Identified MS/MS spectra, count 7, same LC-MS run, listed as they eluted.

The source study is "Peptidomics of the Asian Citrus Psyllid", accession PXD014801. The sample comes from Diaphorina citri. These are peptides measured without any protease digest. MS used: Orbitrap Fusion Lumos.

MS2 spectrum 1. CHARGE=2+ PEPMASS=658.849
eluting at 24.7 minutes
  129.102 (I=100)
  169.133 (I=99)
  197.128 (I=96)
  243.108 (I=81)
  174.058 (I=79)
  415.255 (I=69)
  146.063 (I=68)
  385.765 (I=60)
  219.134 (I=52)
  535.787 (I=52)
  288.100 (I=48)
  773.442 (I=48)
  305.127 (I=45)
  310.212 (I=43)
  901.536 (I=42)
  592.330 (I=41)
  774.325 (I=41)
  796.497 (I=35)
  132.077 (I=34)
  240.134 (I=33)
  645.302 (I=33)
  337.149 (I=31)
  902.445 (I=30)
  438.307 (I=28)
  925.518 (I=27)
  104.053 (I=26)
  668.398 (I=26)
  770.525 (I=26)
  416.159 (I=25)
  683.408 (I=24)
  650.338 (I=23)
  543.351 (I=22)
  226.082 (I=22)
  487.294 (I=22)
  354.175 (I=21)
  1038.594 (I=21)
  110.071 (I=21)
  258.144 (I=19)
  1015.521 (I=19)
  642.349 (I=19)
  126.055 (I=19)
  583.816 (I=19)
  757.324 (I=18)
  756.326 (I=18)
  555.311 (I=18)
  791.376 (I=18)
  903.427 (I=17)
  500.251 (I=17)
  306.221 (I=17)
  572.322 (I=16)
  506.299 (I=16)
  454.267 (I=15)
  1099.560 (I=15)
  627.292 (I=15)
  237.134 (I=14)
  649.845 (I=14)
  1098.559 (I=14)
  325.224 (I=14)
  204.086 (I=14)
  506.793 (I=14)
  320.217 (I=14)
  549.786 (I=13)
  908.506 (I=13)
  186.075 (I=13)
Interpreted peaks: M immonium = 104.05; a1 = 146.06; b1 = 174.06; y2 = 219.13; b2 = 288.10; internal-PVL = 310.21; internal-KPV = 325.22; y4 = 415.26; b3 = 416.16; internal-KPVL = 438.31; internal-EKPV = 454.27; b8(2+) = 500.25; y9-H2O(2+) = 506.30; y9-NH3(2+) = 506.79; y5 = 543.35; b9(2+) = 549.79; y10(2+) = 572.32; b5-H2O = 627.29; b5 = 645.30; prec-H2O(2+) = 649.85; prec-NH3(2+) = 650.34; b6-H2O = 756.33; b6-NH3 = 757.32; y7 = 773.44; y8 = 901.54; b7 = 902.45; b9 = 1098.56; b9 iso1 = 1099.56
Proposed sequence: [Acetyl]-MNQKTEKPVLS, 0.99

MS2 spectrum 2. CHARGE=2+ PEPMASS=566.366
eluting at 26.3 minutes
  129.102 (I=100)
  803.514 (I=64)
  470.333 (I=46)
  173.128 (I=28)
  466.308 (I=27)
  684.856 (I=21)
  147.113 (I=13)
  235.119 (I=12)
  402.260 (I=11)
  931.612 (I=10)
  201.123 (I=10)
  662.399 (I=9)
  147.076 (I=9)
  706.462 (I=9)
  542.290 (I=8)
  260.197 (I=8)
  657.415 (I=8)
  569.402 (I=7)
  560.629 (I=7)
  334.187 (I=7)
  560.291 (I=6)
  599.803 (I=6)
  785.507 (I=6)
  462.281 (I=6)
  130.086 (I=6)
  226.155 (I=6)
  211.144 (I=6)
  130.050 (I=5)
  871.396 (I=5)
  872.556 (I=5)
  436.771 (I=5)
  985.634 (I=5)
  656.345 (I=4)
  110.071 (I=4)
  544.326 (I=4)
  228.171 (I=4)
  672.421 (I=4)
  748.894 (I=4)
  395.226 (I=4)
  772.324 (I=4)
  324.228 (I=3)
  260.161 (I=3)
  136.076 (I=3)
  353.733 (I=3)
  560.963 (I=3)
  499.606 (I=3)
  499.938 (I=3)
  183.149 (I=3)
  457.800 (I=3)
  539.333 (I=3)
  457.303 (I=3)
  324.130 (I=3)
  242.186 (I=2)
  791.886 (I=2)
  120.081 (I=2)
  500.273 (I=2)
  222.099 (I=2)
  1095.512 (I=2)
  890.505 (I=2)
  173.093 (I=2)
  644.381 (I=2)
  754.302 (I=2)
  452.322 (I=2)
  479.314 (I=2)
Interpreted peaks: H immonium = 110.07; y1-H2O = 129.10; y1-NH3 = 130.09; y1 = 147.11; a2 = 173.13; internal-PL-CO = 183.15; b2 = 201.12; internal-PL = 211.14; internal-KP = 226.16; internal-VK = 228.17; internal-PH = 235.12; y2-H2O = 242.19; y2 = 260.20; internal-PLI = 324.23; internal-PHV = 334.19; y6(2+) = 353.73; y7(2+) = 402.26; b8(2+) = 436.77; y4-H2O = 452.32; internal-VKPH = 462.28; y8(2+) = 466.31; y4 = 470.33; internal-PHVPL = 544.33; y5 = 569.40; b6-H2O = 644.38; b6 = 662.40; y6 = 706.46; y7 = 803.51; y8 = 931.61
Proposed sequence: TVKPHVPLIK, 0.99

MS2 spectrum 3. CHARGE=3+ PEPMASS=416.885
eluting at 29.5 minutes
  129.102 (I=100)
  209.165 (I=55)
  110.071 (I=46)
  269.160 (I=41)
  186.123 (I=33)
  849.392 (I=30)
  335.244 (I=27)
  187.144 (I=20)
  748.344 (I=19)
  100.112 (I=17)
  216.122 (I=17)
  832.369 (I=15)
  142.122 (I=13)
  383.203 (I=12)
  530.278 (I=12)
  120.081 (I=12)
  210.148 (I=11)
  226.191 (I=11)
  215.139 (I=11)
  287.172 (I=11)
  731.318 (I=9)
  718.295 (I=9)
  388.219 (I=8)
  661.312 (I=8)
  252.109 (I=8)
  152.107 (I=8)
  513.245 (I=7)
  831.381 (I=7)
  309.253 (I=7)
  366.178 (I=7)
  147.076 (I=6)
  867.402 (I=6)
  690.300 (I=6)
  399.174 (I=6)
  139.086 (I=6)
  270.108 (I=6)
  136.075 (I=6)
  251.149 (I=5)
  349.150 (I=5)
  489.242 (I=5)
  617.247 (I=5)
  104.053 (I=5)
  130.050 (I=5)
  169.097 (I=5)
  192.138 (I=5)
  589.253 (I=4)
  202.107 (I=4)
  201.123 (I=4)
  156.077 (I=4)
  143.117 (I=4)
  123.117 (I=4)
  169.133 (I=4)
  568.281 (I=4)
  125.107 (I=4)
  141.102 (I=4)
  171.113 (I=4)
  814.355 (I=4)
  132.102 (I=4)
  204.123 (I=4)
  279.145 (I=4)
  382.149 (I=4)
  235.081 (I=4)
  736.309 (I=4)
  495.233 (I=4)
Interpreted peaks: M immonium = 104.05; H immonium = 110.07; F immonium = 120.08; y1 = 132.10; a2 = 187.14; b2 = 215.14; y2-H2O = 251.15; y2 = 269.16; internal-TGK = 287.17; y3-NH3 = 366.18; y3 = 383.20; internal-TGKT = 388.22; internal-FNH = 399.17; y8(2+) = 489.24; y4-NH3 = 513.25; y10(2+) = 568.28; y5 = 661.31; y6-NH3 = 731.32; y6 = 748.34; y7-H2O = 831.38; y7-NH3 = 832.37; y7 = 849.39
Proposed sequence: LTGKTSMFNHI, 0.99

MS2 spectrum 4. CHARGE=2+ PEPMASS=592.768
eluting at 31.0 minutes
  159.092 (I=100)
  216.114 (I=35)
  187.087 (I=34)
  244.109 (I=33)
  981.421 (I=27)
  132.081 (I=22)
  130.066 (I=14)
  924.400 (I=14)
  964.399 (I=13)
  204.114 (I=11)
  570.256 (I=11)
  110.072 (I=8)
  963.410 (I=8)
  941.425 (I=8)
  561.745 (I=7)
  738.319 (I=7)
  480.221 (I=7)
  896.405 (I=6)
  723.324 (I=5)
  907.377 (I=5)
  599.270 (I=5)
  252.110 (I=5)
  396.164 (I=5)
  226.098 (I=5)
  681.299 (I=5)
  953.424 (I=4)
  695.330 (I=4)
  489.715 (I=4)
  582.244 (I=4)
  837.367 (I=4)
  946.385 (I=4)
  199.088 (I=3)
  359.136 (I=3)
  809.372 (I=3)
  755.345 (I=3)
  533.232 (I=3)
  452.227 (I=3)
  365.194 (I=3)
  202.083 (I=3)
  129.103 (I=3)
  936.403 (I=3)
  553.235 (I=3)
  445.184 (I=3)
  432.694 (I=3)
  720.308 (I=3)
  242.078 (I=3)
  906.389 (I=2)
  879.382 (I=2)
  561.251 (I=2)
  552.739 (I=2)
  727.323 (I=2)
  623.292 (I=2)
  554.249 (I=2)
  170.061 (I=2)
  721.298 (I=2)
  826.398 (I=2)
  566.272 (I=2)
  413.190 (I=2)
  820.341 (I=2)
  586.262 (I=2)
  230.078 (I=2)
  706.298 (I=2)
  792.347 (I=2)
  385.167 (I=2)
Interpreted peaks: H immonium = 110.07; W immonium = 159.09; internal-NS = 202.08; y1 = 204.11; a2 = 216.11; b2-H2O = 226.10; internal-DN = 230.08; b2 = 244.11; internal-HN = 252.11; b3 = 359.14; internal-NLH = 365.19; internal-HNSG = 396.16; y4-NH3 = 445.18; internal-LHNS = 452.23; internal-DNLH = 480.22; y5-NH3 = 582.24; b5 = 586.26; y5 = 599.27; y6-NH3 = 695.33; b6-NH3 = 706.30; b6 = 723.32; y7-NH3 = 809.37; b7-NH3 = 820.34; y7 = 826.40; b7 = 837.37; a8 = 896.41; b8-H2O = 906.39; b8-NH3 = 907.38; b8 = 924.40; y8 = 941.43; a9 = 953.42; b9-H2O = 963.41; b9-NH3 = 964.40; b9 = 981.42
Proposed sequence: GWDNLHNSGW-[Amidated], 0.98

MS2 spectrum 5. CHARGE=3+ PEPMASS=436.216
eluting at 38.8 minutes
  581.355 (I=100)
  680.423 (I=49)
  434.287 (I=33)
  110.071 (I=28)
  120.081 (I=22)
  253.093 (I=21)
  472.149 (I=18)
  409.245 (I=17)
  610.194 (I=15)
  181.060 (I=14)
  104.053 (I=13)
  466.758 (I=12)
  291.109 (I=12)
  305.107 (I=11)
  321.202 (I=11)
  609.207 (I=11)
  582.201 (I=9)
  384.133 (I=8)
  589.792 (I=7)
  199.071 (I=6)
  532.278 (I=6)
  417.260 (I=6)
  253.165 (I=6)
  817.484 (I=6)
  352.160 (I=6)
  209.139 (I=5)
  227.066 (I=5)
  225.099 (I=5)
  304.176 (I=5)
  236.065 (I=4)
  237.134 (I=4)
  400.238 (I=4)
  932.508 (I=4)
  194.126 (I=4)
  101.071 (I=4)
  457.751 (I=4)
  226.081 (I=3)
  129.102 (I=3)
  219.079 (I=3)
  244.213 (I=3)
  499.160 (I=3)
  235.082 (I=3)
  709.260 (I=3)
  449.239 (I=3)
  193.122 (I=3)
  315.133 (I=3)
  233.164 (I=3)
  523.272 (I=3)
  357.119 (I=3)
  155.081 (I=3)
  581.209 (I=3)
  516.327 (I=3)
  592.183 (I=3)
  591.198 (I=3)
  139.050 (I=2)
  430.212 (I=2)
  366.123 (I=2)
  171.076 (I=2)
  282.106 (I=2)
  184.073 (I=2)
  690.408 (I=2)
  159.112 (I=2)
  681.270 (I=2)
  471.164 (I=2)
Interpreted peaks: a1 = 101.07; M immonium = 104.05; H immonium = 110.07; F immonium = 120.08; internal-HV-CO = 209.14; internal-DH-CO = 225.10; b2-H2O = 226.08; b2-NH3 = 227.07; internal-HV = 237.13; internal-DH = 253.09; y2-NH3 = 304.18; b5-H2O(2+) = 305.11; y2 = 321.20; internal-DHV = 352.16; b3-H2O = 357.12; internal-MDH = 384.13; y6(2+) = 409.25; y3-NH3 = 417.26; prec-H2O(3+) = 430.21; y3 = 434.29; y7-H2O(2+) = 457.75; y7(2+) = 466.76; b4-H2O = 472.15; internal-DMDH = 499.16; internal-VFLR = 516.33; y8-H2O(2+) = 523.27; y8(2+) = 532.28; y4 = 581.36; y9(2+) = 589.79; b5-H2O = 609.21; b5-NH3 = 610.19; y5 = 680.42; b6-NH3 = 709.26; y6 = 817.48; y7 = 932.51
Proposed sequence: QDMDHVFLRF-[Amidated], 0.99

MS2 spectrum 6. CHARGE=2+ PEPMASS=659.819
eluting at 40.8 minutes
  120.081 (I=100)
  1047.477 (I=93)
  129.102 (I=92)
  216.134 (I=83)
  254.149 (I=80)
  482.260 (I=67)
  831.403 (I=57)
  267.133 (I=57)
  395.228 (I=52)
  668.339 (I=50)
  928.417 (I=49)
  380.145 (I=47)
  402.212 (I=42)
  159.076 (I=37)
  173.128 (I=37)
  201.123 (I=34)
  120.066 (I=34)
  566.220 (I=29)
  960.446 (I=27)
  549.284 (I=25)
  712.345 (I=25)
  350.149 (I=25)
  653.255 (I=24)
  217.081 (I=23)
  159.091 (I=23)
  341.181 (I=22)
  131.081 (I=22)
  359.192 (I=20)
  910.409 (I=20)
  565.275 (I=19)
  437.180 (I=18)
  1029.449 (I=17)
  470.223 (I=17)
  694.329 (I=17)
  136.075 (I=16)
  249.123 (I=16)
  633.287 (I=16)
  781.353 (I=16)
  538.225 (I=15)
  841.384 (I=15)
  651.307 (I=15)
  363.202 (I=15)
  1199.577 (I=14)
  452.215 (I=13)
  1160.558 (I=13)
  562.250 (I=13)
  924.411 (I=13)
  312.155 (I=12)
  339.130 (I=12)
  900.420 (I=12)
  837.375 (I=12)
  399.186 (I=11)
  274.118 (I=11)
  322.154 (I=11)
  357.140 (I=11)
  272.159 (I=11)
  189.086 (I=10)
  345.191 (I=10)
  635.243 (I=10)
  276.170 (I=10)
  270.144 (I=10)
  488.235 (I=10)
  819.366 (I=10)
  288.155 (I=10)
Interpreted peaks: y1 = 120.07; F immonium = 120.08; a2 = 131.08; Y immonium = 136.08; b2 = 159.08; W immonium = 159.09; internal-SI-CO = 173.13; internal-SE-CO = 189.09; internal-SI = 201.12; internal-SK = 216.13; internal-SE = 217.08; y2-H2O = 249.12; b3-H2O = 254.15; y2 = 267.13; internal-SIS-H2O = 270.14; b3 = 272.16; internal-WS = 274.12; internal-KF = 276.17; internal-SIS = 288.16; internal-YW-CO = 322.15; b4-H2O = 341.18; internal-SKF-H2O = 345.19; internal-YW = 350.15; b4 = 359.19; internal-SKF = 363.20; internal-SEY = 380.15; y3 = 395.23; internal-WSK = 402.21; internal-YWS = 437.18; b5-H2O = 470.22; y4 = 482.26; b5 = 488.24; internal-WSKF = 549.28; internal-YWSK = 565.28; internal-SEYW = 566.22; b6-H2O = 633.29; y5 = 668.34; b7-H2O = 819.37; y6 = 831.40; b7 = 837.38; b8 = 924.41; y7 = 960.45; y8 = 1047.48; y9 = 1160.56; b10 = 1199.58
Proposed sequence: ASISEYWSKFT, 0.99

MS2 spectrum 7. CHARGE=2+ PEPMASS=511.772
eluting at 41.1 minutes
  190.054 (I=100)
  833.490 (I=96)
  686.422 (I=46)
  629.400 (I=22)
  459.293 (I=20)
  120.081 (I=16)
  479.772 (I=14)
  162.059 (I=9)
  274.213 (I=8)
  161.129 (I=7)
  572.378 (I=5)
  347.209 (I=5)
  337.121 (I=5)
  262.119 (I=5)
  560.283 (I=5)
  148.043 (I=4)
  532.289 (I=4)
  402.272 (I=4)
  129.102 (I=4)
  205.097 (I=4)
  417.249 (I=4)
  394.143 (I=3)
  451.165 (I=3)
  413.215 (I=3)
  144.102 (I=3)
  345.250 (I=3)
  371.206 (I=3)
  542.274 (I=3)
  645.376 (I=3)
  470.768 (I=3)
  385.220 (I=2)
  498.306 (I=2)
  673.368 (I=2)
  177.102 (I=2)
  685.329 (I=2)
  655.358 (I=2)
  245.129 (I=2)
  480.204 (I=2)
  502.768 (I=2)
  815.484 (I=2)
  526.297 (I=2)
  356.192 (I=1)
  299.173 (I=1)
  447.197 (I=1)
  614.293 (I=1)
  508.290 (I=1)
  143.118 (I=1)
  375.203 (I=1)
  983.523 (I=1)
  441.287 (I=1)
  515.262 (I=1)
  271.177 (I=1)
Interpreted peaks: F immonium = 120.08; y1-H2O = 129.10; a1 = 162.06; internal-FG-CO = 177.10; b1 = 190.05; internal-FG = 205.10; internal-FGG = 262.12; internal-GIGA = 299.17; b2 = 337.12; internal-FGGI = 375.20; b3 = 394.14; y4 = 402.27; y9(2+) = 417.25; b4 = 451.17; y5 = 459.29; prec-CH4SO(2+) = 479.77; prec-H2O(2+) = 502.77; y6 = 572.38; y7 = 629.40; y8 = 686.42; y9 = 833.49
Proposed sequence: [Acetyl]-M[Oxidation]FGGIGAALK, 0.98